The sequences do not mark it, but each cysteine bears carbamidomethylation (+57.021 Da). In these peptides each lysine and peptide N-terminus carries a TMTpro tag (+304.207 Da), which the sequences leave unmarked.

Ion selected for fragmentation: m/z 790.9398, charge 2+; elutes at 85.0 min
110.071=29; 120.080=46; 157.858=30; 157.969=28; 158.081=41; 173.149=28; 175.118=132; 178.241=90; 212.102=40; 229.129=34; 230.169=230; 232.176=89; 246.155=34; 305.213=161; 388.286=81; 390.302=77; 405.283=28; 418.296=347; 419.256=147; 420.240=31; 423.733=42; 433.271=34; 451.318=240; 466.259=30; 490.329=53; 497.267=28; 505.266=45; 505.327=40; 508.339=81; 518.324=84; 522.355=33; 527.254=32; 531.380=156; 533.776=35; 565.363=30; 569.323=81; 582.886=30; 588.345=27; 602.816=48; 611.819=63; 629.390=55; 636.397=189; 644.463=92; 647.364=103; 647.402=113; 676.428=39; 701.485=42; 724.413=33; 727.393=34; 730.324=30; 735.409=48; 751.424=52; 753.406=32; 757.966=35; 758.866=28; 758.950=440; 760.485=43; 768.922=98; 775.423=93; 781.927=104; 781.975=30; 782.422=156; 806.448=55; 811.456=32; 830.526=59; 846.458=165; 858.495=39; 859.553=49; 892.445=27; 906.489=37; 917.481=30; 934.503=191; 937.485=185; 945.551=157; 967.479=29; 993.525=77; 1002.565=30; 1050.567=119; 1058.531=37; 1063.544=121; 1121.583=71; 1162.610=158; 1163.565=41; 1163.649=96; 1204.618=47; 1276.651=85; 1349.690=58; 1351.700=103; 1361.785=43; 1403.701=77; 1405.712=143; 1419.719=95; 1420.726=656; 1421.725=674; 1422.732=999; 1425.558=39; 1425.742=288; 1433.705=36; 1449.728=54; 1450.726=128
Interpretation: NVEQAFQTIAR [high, 99%]
Modified residues: only the fixed ones | Theoretical neutral mass: 1579.8643 Da | Precursor error: +0.5 ppm | Intensity explained: 21% | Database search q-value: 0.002 | Residues the ladder does not order: T8-I9
Peak labels: 120.080 is immonium F | 175.118 is y1 | 229.129 is y2-NH3 | 246.155 is y2 | 305.213 is intact tag | 419.256 is b1 | 490.329 is a2 | 518.324 is b2 | 588.345 is y5 | 647.364 is b3 | 735.409 is y6 | 775.423 is b4 | 781.927 is precursor-H2O^2+ | 782.422 is precursor-NH3^2+ | 806.448 is y7 | 846.458 is b5 | 917.481 is y8-NH3 | 934.503 is y8 | 993.525 is b6 | 1063.544 is y9 | 1121.583 is b7 | 1162.610 is y10 | 1204.618 is b8-H2O

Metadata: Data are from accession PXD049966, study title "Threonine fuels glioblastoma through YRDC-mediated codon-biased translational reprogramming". The sample was taken from Homo sapiens. The sample: strain: GSC456; material: glioblastoma stem cells; health: glioblastoma; fraction: 04. Proteins were subjected to digestion with trypsin. Note that the data were acquired on Orbitrap Fusion Lumos with HCD fragmentation.